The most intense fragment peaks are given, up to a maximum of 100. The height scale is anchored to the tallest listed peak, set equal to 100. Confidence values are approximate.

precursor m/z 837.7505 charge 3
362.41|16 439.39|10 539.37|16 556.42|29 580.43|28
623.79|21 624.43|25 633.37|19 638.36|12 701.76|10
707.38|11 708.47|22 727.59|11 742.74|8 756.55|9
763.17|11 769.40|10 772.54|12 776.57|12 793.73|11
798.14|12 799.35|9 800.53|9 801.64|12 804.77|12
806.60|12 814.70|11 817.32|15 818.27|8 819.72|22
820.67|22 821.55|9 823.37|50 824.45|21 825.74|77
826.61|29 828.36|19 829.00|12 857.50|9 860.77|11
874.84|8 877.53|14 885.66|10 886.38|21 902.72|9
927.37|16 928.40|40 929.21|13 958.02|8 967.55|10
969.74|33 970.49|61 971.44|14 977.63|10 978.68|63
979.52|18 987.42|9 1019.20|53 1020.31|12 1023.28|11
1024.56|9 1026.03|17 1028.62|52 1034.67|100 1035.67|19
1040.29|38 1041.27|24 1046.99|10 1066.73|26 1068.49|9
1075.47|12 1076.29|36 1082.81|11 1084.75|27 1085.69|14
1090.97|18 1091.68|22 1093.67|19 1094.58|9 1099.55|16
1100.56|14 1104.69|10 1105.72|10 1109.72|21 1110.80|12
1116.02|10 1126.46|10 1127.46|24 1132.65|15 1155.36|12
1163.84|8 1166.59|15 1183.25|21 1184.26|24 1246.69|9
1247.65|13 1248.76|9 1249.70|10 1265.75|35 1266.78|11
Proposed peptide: NAGTIVWNGPVGVFEFDQFAGGTK
Conf.: near certain, 99%
PTMs: none; Molecular formula: C116H167N29O34; Theoretical neutral mass: 2510.2230 Da; Mass error: +2.6 ppm; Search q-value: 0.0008
Interpreted peaks:
  978.68 y18++
  970.49 y9
  1019.20 y19-H2O++
  823.37 y8
  1040.29 b19++
  1265.75 b13
  556.42 b6
  580.43 y6
  1084.75 y20++
  1091.68 b11-H2O
  708.47 y7
  1109.72 b11
  1183.25 b23++
  824.45 y8 13C
  633.37 b13++
  1099.55 y10
  539.37 b6-NH3
  362.41 y4
  1132.65 b22++
  1166.59 b12
  971.44 y9 13C
  1100.56 y10 13C
  1110.80 b11 13C
  1266.78 b13 13C
  885.66 y17++
  902.72 b17++
  1246.69 y11
  1163.84 y22++

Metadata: Species listed for the study: Bathymodiolus thermophilus and Bathymodiolus azoricus. Sample conditions: material: gill tissue. Proteins were proteolysed with trypsin. Fragment tolerance: 0.5 m/z.